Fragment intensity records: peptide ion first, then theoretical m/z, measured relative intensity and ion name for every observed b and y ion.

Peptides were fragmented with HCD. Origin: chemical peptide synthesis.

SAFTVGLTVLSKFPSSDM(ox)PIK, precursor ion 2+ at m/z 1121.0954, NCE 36
147.11 27 y(1)
159.08 27 b(2)
260.20 12 y(2)
306.14 86 b(3)
357.25 100 y(3)
407.19 80 b(4)
504.29 47 y(4)
506.26 22 b(5)
563.28 27 b(6)
619.31 10 y(5)
676.38 20 b(13)++
706.34 10 y(6)
777.41 8 b(8)
793.38 8 y(7)
890.43 88 y(8)
1037.50 47 y(9)
1165.59 10 y(10)
1252.62 29 y(11)
1351.76 12 b(13)
1365.71 20 y(12)
1464.78 6 y(13)
1565.82 10 y(14)
1735.93 6 y(16)

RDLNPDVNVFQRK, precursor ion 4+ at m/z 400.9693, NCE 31
147.11 18 y(1)
216.14 3 y(3)++
250.13 1 b(4)++
272.14 100 b(2)
289.67 6 y(4)++
303.21 5 y(2)
339.21 5 y(5)++
368.20 31 y(9)+++
385.22 63 b(3)
396.23 14 y(6)++
431.27 28 y(3)
445.76 18 y(7)++
499.26 45 b(4)
503.28 26 y(8)++
551.80 45 y(9)++
578.34 39 y(4)
677.41 11 y(5)
711.34 2 b(6)
791.45 18 y(6)
890.52 7 y(7)
1005.55 7 y(8)

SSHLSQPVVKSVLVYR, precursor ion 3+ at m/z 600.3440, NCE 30
175.12 18 y(1)
312.13 41 b(3)
320.66 3 b(6)++
338.18 9 y(2)
369.18 26 b(7)++
418.72 9 b(8)++
425.21 26 b(4)
432.77 21 y(7)++
437.25 9 y(3)
482.30 6 y(8)++
512.25 3 b(5)
550.33 32 y(4)
575.81 9 b(11)++
580.36 56 y(10)++
640.30 50 b(6)
644.39 21 y(11)++
649.40 21 y(5)
687.91 50 y(12)++
736.44 100 y(6)
744.45 76 y(13)++
812.98 15 y(14)++
836.43 21 b(8)
864.53 56 y(7)
935.49 18 b(9)
963.60 44 y(8)
1159.72 18 y(10)

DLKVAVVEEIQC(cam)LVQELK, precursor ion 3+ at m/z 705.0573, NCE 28
147.11 38 y(1)
229.12 15 b(2)
260.20 31 y(2)
389.24 15 y(3)
427.75 15 b(8)++
445.24 15 y(7)++
456.28 8 b(4)
492.27 15 b(9)++
509.27 8 y(8)++
517.30 38 y(4)
527.32 23 b(5)
616.37 38 y(5)
626.39 54 b(6)
725.46 38 b(7)
729.45 31 y(6)
854.50 38 b(8)
889.48 100 y(7)
983.54 85 b(9)
1017.54 69 y(8)
1096.62 15 b(10)
1130.62 15 y(9)

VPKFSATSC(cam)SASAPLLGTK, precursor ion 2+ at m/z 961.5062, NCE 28
147.11 2 y(1)
197.13 16 b(2)
248.16 6 y(2)
305.18 36 y(3)
325.22 30 b(3)
418.27 21 y(4)
472.29 47 b(4)
559.32 19 b(5)
628.40 77 y(6)
630.36 22 b(6)
699.44 17 y(7)
731.41 27 b(7)
786.47 25 y(8)
818.44 5 b(8)
857.51 7 y(9)
863.45 57 y(17)++
911.97 100 y(18)++
944.54 20 y(10)
1104.57 19 y(11)
1136.54 7 b(11)
1191.60 35 y(12)
1223.57 6 b(12)
1292.65 39 y(13)
1294.61 34 b(13)
1363.69 18 y(14)
1450.72 35 y(15)
1597.79 24 y(16)
1617.83 6 b(16)
1725.88 6 y(17)

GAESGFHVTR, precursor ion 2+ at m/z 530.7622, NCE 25
129.07 44 b(2)
175.12 20 y(1)
258.11 28 b(3)
276.17 38 y(2)
330.18 5 y(5)++
345.14 12 b(4)
358.70 13 y(6)++
375.24 35 y(3)
402.16 8 b(5)
402.21 95 y(7)++
466.73 100 y(8)++
502.25 29 y(9)++
512.29 63 y(4)
549.23 10 b(6)
659.36 28 y(5)
686.29 22 b(7)
716.38 73 y(6)
785.36 18 b(8)
803.42 91 y(7)
886.41 10 b(9)
932.46 31 y(8)

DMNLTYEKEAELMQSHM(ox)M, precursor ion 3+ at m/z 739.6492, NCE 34
150.06 21 y(1)
247.07 71 b(2)
261.10 5 y(4)++
297.09 34 y(2)
361.12 100 b(3)
390.65 4 y(6)++
434.15 47 y(3)
474.20 14 b(4)
498.23 3 b(8)++
521.18 51 y(4)
575.25 12 b(5)
649.24 35 y(5)
675.80 15 y(11)++
780.28 54 y(6)
821.85 12 y(13)++
872.37 18 y(14)++
893.37 24 y(7)
928.91 4 y(15)++
985.94 6 y(16)++
1022.41 11 y(8)
1093.45 13 y(9)
1124.49 8 b(9)
1195.53 8 b(10)
1222.49 11 y(10)
1324.57 7 b(11)

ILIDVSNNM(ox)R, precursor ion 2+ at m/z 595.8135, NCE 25
175.12 2 y(1)
227.18 100 b(2)
322.15 2 y(2)
340.26 10 b(3)
368.67 5 y(6)++
436.20 4 y(3)
455.29 13 b(4)
482.73 33 y(8)++
539.27 9 y(9)++
550.24 10 y(4)
554.35 6 b(5)
637.27 46 y(5)
736.34 19 y(6)
851.37 50 y(7)
964.45 53 y(8)
1077.54 5 y(9)